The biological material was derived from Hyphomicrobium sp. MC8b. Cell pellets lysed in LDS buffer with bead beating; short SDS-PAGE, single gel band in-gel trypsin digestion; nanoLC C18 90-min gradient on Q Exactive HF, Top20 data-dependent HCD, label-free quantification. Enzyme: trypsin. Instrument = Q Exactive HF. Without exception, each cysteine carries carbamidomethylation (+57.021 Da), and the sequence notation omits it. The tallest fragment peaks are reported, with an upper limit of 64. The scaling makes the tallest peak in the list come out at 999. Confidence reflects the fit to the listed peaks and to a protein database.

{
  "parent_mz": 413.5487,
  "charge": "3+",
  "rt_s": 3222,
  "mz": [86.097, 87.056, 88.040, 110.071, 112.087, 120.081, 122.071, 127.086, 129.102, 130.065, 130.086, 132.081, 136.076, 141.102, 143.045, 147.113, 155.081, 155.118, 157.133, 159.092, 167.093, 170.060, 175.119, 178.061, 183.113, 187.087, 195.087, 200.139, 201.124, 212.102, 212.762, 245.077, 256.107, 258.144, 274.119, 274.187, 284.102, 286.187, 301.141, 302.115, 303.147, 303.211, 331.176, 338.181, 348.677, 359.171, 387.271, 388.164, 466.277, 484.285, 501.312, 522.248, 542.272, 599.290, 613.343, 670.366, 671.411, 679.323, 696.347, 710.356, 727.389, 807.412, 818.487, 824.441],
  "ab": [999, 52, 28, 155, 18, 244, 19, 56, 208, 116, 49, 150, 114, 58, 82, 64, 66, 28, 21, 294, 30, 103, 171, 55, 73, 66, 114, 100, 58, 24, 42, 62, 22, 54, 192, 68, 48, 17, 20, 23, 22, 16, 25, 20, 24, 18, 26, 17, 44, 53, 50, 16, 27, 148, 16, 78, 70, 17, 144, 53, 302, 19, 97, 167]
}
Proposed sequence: IDWPGGFYRK - confident
Modified residues: none
Elemental formula: C60H83N15O14
Calculated mass: 1237.6244 Da
Mass error: -0.1 ppm
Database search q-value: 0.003
Neutral mass: 1237.624 Da
Order not shown by the fragments: I1-W3
Fragment matches: 86.10 [imm L/I], 88.04 [imm D], 112.09 [imm R-NH3], 120.08 [imm F], 127.09 [internal-PG-CO], 129.10 [y1-H2O], 130.09 [y1-NH3], 136.08 [imm Y], 147.11 [y1], 155.08 [internal-PG], 159.09 [imm W], 201.12 [a2], 212.10 [internal-PGG], 274.12 [internal-DW-CO], 286.19 [y2-NH3], 302.12 [internal-DW], 303.21 [y2], 359.17 [internal-PGGF], 466.28 [y3], 613.34 [y4], 670.37 [y5], 710.36 [y6-NH3], 727.39 [y6], 807.41 [y7-NH3], 824.44 [y7]